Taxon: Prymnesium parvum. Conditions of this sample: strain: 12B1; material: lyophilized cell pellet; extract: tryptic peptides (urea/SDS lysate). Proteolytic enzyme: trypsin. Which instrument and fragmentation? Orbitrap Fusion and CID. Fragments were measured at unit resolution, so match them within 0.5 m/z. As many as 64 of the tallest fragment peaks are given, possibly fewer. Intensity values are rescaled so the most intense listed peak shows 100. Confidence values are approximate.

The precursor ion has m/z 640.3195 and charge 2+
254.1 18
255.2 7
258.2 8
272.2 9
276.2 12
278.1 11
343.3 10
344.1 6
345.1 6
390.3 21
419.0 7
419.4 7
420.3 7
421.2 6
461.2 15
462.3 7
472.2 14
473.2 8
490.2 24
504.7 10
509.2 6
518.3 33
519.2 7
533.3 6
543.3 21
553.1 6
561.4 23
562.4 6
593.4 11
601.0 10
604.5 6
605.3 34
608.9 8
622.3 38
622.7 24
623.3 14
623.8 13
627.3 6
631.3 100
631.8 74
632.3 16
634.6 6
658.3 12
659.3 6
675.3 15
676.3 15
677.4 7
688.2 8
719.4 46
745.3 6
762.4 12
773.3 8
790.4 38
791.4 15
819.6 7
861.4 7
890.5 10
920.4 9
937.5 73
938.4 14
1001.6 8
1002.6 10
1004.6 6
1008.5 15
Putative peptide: GTIAFANSGANTR
Match confidence: very high
Bond coverage: 9 of 12; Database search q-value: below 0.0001; Protein match: Peptidyl-prolyl cis-trans isomerase (AB1Y20_002987, A0AB34J9J4); Species: Prymnesium parvum
Annotated peaks: 276.2 -> y2 | 390.3 -> y3 | 461.2 -> y4 | 518.3 -> y5 | 605.3 -> y6 | 719.4 -> y7 | 790.4 -> y8 | 937.5 -> y9 | 1008.5 -> y10 | 504.7 -> y10^2 | 272.2 -> b3 | 343.3 -> b4 | 490.2 -> b5 | 675.3 -> b7 | 762.4 -> b8 | 890.5 -> b10 | 1004.6 -> b11 | 258.2 -> y2-18 | 773.3 -> y8-17 | 254.1 -> b3-18 | 472.2 -> b5-18 | 543.3 -> b6-18 | 658.3 -> b7-17 | 745.3 -> b8-17 | 533.3 -> a6 | 561.4 -> b6 or y11^2 | 631.3 -> p-18^2 | 519.2 -> y5 M+1 | 659.3 -> b7-17 M+1 | 791.4 -> y8 M+1 | 938.4 -> y9 M+1